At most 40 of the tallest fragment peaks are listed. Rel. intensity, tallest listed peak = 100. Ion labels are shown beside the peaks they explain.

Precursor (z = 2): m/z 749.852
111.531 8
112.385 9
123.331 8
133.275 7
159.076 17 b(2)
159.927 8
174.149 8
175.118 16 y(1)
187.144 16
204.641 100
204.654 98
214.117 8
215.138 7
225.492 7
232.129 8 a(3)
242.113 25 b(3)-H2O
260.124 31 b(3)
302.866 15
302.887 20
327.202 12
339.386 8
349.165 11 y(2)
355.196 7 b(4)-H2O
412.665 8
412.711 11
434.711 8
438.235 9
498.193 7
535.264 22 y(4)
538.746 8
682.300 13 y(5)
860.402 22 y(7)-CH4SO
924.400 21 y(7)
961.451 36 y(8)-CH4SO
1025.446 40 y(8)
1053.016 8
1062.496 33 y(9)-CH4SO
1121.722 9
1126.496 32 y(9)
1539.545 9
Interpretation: TGTLTTNQM(+15.99)SVC(+71.04)R [90%]
PTMs: oxidation on M9 and propionamide on C12
Elemental formula: C58H103N19O23S2
Matched intensity: 45%
Backbone bonds with an ion: 9 of 12
Precursor neutral mass: 1497.689 Da

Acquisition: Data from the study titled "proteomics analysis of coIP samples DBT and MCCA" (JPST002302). Sample source (organism): Mus musculus. Recorded for this sample: treatment: IgG control pull-down. The enzyme used for digestion was trypsin. Acquired on Q Exactive with HCD.